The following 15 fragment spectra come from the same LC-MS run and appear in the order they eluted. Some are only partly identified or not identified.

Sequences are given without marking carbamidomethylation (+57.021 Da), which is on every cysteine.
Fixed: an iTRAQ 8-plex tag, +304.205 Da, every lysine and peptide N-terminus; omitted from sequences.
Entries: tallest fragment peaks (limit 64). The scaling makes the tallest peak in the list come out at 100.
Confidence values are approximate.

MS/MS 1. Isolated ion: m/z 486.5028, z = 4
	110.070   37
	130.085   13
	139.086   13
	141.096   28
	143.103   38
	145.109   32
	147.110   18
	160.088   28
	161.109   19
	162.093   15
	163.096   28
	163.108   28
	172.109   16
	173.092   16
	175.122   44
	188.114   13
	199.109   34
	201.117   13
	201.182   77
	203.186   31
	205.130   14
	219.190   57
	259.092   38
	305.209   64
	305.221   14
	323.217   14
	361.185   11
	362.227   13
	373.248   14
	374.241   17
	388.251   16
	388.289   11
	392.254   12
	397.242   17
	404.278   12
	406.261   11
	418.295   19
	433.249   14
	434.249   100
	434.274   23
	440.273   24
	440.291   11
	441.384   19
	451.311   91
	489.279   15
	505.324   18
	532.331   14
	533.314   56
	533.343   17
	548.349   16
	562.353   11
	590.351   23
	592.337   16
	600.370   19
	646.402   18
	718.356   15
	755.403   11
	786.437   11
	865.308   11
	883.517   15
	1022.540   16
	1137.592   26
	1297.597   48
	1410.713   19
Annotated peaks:
451.311  y1 +K
397.242  y4²⁺ +GER
1022.540  y6 +NN[Deamidated]
1137.592  y7 +D
1297.597  y8 +C
434.249  b1 +E
533.314  b2 +V
646.402  b3 +I
406.261  a1
505.324  a2
305.209  tag ion
Putative peptide: EVICDNN[Deamidated]GERK
Confidence: 65%
Other candidates: EVICDN[Deamidated]NGERK [15%]; EVLCDN[Deamidated]NGERK [15%]

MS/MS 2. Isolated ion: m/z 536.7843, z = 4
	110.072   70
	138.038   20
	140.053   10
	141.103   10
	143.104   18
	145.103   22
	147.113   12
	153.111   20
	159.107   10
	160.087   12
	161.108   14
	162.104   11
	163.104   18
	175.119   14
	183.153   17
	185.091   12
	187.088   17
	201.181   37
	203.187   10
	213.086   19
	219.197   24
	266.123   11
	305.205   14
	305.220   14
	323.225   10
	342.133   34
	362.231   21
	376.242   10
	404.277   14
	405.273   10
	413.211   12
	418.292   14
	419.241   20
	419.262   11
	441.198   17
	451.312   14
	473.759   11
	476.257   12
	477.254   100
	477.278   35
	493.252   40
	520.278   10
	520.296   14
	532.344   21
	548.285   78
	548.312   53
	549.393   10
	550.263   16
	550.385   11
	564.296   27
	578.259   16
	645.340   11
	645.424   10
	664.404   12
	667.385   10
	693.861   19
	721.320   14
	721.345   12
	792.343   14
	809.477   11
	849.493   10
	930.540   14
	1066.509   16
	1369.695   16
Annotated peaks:
451.312  y1 +K
550.385  y2 +V
473.759  y5²⁺ +H[Oxidation]QD
693.861  y9²⁺
362.231  b1 +G
477.254  b2 +D
548.285  b3 +A
645.340  b4 +P
1369.695  y9-NH3
520.296  a3
110.072  immonium H
Putative peptide: GDAPLPDEVH[Oxidation]QDVK
Confidence: 65%
Other candidates: GDAPLP[Oxidation]DEVHQDVK [5%]; none of these [30%]
The fragments leave the site open.

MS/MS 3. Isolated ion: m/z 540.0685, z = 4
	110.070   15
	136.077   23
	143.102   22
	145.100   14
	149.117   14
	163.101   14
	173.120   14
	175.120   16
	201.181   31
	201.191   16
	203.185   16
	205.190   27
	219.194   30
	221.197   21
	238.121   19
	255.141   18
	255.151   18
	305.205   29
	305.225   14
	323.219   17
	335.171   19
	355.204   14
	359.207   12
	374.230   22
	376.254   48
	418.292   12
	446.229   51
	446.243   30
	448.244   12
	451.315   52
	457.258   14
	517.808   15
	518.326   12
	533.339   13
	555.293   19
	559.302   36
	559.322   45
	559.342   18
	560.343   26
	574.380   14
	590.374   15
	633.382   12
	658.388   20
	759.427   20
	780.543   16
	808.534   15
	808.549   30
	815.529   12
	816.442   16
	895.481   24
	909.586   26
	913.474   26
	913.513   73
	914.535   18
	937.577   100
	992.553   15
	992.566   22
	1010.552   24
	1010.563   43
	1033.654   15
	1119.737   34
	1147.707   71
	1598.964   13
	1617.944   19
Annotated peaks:
175.120  y1 +R
359.207  y3 +SP
446.229  y4 +S
559.322  y5 +L
658.388  y6 +V
759.427  y7 +T
816.442  y8 +G
913.513  y9 +P
457.258  y9²⁺
1010.563  y10 +P
376.254  b1 +A
808.549  b2 +K
937.577  b3 +E
1147.707  b5 +PL
1598.964  b10
255.141  y2-NH3
992.553  y10-H2O
780.543  a2
909.586  a3
1119.737  a5
Putative peptide: AKEPLPPGTVLSSPR
Confidence: 99%

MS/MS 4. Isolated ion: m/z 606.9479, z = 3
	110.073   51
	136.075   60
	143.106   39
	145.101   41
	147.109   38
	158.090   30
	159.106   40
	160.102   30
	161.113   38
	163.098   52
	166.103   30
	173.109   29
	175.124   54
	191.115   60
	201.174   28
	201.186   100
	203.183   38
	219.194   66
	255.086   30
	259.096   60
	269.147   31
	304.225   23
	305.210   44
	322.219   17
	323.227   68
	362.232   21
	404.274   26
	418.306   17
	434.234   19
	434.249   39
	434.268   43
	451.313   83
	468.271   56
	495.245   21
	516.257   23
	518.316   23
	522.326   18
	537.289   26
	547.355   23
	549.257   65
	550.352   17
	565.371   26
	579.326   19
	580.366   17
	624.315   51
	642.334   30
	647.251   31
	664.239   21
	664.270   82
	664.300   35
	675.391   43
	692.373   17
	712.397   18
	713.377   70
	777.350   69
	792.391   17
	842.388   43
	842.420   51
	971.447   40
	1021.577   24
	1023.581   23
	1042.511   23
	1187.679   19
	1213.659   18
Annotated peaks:
664.270  y6
777.350  y7 +L
468.271  b1 +Y
642.334  b3 +SS
713.377  b4 +A
842.420  b5 +E
971.447  b6 +E
1042.511  b7 +A
158.090  y1-NH3
647.251  y6-NH3
537.289  b2-H2O
624.315  b3-H2O
136.075  immonium Y
305.210  tag ion
Putative peptide: YSSAEEALN[Deamidated]GGMER
Confidence: 40%
Other candidates: none of these [60%]

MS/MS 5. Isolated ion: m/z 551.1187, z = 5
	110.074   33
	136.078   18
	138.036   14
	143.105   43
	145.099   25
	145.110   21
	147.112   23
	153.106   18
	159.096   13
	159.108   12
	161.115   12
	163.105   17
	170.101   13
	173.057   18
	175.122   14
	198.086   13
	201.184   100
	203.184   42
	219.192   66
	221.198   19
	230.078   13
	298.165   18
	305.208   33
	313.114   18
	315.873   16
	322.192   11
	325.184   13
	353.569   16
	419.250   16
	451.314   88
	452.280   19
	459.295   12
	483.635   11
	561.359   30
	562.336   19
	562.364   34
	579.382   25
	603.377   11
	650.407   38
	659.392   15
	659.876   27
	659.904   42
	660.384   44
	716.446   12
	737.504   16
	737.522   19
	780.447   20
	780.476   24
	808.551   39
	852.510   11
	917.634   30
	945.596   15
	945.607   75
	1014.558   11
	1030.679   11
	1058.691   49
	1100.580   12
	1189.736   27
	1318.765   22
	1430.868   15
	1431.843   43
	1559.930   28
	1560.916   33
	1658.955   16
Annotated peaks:
451.314  y1 +K
579.382  y2 +Q
650.407  y3 +A
737.504  b1 +K
808.551  b2 +A
945.607  b3 +H
315.873  b3³⁺
1058.691  b4 +L
353.569  b4³⁺
1189.736  b5 +M
1318.765  b6 +E
659.904  b6²⁺
1431.843  b7 +I
716.446  b7²⁺
1559.930  b8 +Q
780.476  b8²⁺
1658.955  b9 +V
452.280  y6-H2O²⁺
230.078  int N[Deamidated]GG
110.074  immonium H
Putative peptide: KAHLMEIQVN[Deamidated]GGTIAQK
Confidence: 65%
Other candidates: KAHLMEIQVNGGTIAQK selected as M+1 [10%]; KAHIMEIQVNGGTIAQK selected as M+1 [10%]

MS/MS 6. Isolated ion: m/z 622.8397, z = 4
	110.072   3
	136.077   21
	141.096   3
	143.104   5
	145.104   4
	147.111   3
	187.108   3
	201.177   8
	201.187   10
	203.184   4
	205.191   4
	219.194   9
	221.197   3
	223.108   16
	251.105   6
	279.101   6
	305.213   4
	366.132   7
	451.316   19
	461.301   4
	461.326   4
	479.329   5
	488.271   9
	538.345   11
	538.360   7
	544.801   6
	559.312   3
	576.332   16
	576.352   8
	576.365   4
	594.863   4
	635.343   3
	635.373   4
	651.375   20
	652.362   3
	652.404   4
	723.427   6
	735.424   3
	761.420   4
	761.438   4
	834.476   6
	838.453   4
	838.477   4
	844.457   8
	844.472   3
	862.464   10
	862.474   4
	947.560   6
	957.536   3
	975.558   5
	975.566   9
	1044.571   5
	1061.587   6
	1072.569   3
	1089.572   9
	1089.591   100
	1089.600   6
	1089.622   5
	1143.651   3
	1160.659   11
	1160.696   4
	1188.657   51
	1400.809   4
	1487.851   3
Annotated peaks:
451.316  y1 +K
538.345  y2 +S
723.427  y4 +AN
838.453  y5 +D
576.332  b2 +RN[Deamidated]
761.420  b4 +GQ
862.464  b5 +T
1089.591  b7 +LN
1188.657  b8 +V
651.375  b9²⁺ +L
1400.809  b10 +V
1487.851  b11 +S
559.312  b2-NH3
844.457  b5-H2O
957.536  b6-H2O
1072.569  b7-NH3
735.424  b11-H2O²⁺
1160.659  a8
187.108  int VS
136.077  immonium Y
305.213  tag ion
Putative peptide: RN[Deamidated]GQTLNVLVSYDANSK
Confidence: 98%

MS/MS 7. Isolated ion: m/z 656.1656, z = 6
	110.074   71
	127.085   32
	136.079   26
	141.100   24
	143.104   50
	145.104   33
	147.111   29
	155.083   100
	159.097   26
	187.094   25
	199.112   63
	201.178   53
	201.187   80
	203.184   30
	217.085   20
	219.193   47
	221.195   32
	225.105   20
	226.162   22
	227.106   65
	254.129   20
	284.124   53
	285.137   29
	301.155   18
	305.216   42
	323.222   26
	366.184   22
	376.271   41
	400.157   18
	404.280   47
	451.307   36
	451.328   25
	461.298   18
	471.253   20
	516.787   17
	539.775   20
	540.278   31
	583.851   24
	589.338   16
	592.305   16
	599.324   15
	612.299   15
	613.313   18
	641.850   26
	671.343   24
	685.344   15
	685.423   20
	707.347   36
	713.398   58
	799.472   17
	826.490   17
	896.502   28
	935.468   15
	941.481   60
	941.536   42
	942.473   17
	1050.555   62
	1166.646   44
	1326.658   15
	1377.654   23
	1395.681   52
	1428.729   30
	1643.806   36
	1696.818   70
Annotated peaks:
451.307  y1 +K
226.162  y1²⁺
685.423  y3 +SF
799.472  y4 +N
896.502  y5 +P
1166.646  y7 +NR
1428.729  y9 +FN[Deamidated]
1643.806  y11 +TN
935.468  y13²⁺ +PE
404.280  b1 +V
461.298  b2 +G
713.398  b4 +HD
941.481  b6 +ID
471.253  b6²⁺
539.775  b7²⁺ +H
613.313  b8²⁺ +F
1326.658  b9 +T
707.347  b10²⁺ +S
1696.818  b13 +PEG
1395.681  b10-H2O
284.124  int PEG
400.157  int DHF
110.074  immonium H
Putative peptide: VGHDIDHFTSPEGIPGVPETNFN[Deamidated]NRPNSFK
Confidence: 80%
Other candidates: none of these [20%]

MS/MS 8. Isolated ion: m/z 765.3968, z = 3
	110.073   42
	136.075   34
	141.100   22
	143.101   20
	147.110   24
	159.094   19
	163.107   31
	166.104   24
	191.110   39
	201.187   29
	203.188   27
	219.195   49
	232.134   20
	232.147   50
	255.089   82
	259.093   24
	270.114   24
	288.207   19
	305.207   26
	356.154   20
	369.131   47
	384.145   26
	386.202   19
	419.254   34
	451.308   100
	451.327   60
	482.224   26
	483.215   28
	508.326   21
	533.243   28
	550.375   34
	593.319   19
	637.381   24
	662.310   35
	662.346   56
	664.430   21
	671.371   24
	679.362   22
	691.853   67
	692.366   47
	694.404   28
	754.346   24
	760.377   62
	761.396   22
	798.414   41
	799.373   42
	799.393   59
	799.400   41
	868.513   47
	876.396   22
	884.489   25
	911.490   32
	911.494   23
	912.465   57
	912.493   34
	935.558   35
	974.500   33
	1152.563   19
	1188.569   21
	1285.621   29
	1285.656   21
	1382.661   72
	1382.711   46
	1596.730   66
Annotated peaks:
533.243  y4
760.377  y6 +LN
1285.656  y11
1382.711  y12 +P
691.853  y12²⁺
419.254  b1 +N
662.346  b3 +QN[Deamidated]
799.400  b4 +H
912.493  b5 +L
974.500  b14²⁺
884.489  a5
110.073  immonium H
159.094  immonium W
Putative peptide: NQN[Deamidated]HLPPTLVDLNWN[Deamidated]GR
Confidence: 80%
Other candidates: NQ[Deamidated]NHLPPTLVDLNWN[Deamidated]GR [10%]
The fragments leave the site open.

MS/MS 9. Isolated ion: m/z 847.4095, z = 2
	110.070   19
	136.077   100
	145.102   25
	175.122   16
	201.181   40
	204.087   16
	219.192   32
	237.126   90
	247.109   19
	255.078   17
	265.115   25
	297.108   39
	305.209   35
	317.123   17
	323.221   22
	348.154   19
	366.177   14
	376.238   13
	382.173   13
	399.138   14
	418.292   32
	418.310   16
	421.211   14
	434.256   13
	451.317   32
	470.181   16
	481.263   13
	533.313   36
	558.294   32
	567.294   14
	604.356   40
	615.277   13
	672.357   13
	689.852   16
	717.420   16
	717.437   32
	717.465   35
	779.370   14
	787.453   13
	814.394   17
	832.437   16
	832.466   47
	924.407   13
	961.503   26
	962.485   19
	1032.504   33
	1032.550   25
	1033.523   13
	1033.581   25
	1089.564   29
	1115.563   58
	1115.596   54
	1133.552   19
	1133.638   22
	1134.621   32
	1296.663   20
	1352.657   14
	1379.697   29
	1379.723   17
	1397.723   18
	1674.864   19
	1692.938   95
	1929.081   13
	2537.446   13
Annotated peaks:
297.108  y2 +YD
418.292  b1 +I
533.313  b2 +D
604.356  b3 +A
717.437  b4 +I
832.466  b5 +D
961.503  b6 +E
1032.550  b7 +A
1296.663  b9 +TY
1397.723  b10 +T
1115.596  b8-H2O
1379.697  b10-H2O
136.077  immonium Y
305.209  tag ion
Putative peptide: IDAIDEATYTYD
Confidence: 99%

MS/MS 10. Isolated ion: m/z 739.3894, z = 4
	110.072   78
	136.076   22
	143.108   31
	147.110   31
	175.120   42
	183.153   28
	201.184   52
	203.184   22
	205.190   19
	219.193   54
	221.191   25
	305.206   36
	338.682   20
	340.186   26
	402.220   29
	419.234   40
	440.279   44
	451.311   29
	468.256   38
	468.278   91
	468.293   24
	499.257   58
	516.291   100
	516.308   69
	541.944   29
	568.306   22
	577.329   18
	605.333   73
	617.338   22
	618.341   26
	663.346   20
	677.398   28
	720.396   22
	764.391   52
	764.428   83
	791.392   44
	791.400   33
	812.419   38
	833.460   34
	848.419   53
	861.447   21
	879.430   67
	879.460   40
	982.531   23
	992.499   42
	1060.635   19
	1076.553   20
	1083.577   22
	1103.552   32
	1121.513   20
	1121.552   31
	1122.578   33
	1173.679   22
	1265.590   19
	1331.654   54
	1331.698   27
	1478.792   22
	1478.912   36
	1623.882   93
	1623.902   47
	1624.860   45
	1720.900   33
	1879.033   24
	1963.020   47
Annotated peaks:
175.120  y1 +R
419.234  y3 +PF
516.291  y4 +P
617.338  y5 +T
879.430  y7 +DF
1121.552  y9 +EI
1331.698  y11 +PI
1879.033  y13 +KD
468.278  b1 +Y
605.333  b2 +H
791.400  b4 +AN[Deamidated]
848.419  b5 +G
1623.882  b9
812.419  b9²⁺
1720.900  b10 +P
1963.020  b12 +IE
402.220  y3-NH3
499.257  y4-NH3
1103.552  y9-H2O
440.279  a1
577.329  a2
340.186  int PIE
110.072  immonium H
136.076  immonium Y
Putative peptide: YHAN[Deamidated]GIDKDPIEIDFTPPFR
Confidence: 98%

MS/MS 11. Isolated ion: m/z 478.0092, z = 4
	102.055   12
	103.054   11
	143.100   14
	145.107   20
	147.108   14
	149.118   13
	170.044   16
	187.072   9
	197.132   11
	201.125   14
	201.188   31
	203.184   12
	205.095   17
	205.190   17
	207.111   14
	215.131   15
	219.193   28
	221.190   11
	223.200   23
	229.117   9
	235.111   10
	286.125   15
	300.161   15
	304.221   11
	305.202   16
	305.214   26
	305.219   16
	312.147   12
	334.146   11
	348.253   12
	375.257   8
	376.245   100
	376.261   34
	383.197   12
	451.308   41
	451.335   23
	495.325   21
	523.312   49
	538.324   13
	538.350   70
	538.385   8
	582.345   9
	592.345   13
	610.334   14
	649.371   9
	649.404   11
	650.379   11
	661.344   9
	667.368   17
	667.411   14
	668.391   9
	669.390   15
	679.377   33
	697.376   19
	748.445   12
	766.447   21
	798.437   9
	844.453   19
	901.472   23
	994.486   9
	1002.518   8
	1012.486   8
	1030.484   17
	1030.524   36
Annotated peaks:
538.350  y2 +SK
766.447  y4 +VE
376.245  b1 +A
523.312  b2 +F
844.453  b5 +SAY
901.472  b6 +G
1030.524  b7 +E
649.371  y3-H2O
650.379  y3-NH3
748.445  y4-H2O
592.345  b3-H2O
1012.486  b7-H2O
348.253  a1
495.325  a2
582.345  a3
1002.518  a7
102.055  immonium E
305.214  tag ion
Putative peptide: AFSAYGEIVESK
Confidence: 99%

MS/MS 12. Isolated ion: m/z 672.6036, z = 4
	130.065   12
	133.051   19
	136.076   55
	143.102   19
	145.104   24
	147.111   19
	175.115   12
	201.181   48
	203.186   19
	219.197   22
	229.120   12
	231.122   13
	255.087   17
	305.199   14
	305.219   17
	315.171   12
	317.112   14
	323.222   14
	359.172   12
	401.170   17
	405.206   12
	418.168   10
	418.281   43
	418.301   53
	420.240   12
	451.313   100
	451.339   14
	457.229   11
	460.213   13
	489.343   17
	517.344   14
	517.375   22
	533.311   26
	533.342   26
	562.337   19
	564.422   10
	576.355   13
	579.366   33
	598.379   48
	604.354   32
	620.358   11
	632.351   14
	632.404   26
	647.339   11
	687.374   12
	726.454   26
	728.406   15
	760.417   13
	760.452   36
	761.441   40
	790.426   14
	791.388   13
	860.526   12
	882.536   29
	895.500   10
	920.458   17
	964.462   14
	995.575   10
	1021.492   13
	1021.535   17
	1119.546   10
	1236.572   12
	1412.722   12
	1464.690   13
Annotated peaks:
451.313  y1 +K
579.366  y2 +Q
726.454  y3 +F
882.536  y5 +GV
418.301  b1 +I
517.375  b2 +V
632.404  b3 +D
760.452  b4 +Q
1236.572  b9
1464.690  b11 +LD
317.112  int SN[Deamidated]GG
457.229  int LDLD
Putative peptide: IVDQCSN[Deamidated]GGLDLDIGVFQK
Confidence: 95%

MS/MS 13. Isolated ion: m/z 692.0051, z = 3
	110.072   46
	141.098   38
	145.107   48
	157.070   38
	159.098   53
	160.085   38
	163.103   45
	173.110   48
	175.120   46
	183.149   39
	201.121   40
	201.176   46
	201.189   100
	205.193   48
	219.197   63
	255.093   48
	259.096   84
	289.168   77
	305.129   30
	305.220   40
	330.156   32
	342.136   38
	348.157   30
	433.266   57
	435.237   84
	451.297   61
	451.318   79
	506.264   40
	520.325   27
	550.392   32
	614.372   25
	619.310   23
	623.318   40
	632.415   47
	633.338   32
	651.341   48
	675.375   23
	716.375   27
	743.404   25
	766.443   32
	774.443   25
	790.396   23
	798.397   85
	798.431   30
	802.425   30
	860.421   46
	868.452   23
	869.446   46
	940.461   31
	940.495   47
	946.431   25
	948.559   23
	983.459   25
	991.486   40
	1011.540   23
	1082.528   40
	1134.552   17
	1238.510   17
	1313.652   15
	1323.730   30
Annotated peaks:
175.120  y1 +R
289.168  y2 +N
860.421  y9
433.266  b2 +GA
651.341  b4 +MS
798.397  b5 +F
869.446  b6 +A
940.495  b7 +A
1011.540  b8 +A
633.338  b4-H2O
Putative peptide: GAMSFAAAAMAGLGSAN[Deamidated]NR selected as M+1
Confidence: 55%
Other candidates: GAMSFAAAAMAGLGSANN[Deamidated]R selected as M+1 [20%]; none of these [25%]

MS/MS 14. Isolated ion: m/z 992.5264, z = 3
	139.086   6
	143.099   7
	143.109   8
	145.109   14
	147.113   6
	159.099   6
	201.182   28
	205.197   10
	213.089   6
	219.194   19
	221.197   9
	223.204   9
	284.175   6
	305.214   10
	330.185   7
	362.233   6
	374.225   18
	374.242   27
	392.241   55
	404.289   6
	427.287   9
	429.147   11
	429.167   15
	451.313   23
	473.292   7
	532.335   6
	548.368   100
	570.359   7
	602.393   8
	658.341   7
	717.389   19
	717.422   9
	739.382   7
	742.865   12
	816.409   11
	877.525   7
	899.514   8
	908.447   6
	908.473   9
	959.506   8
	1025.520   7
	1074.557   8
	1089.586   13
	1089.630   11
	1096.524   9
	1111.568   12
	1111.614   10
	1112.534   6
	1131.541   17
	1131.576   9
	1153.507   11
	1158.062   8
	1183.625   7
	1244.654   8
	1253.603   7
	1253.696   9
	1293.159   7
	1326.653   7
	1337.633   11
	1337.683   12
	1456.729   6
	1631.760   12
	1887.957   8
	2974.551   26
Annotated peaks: no assignments
Putative peptide: none found

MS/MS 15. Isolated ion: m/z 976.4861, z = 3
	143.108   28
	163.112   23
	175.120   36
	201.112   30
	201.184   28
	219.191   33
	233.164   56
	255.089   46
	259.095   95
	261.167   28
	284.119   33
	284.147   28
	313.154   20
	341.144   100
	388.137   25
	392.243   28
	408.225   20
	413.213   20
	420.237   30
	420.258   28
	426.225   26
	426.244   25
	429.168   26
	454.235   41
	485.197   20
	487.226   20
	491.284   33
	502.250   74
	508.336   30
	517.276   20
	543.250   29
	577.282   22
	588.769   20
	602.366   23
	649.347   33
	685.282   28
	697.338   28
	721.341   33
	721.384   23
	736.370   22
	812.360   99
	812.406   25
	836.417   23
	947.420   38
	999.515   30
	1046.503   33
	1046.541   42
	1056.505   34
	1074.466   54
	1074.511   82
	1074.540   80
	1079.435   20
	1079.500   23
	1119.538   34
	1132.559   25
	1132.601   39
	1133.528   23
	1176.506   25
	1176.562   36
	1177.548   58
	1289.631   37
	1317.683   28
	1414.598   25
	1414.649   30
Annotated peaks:
175.120  y1 +R
517.276  y4 +NID
1177.548  y10
491.284  b1 +W
1119.538  b7
1176.562  b8 +G
1289.631  b9 +L
947.420  y8-NH3
Putative peptide: WSAPDEEGLVTFLVNENGFNIDR selected as M+1
Confidence: 70%
Other candidates: none of these [30%]

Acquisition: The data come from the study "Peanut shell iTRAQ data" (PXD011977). The biological source of the sample is Arachis hypogaea. Sample details: run type: fraction series; material: shell; extract: high-pH reversed-phase peptide fraction; itraq channels: mixed treatment conditions. The protease used was trypsin. MS instrument: TripleTOF 5600.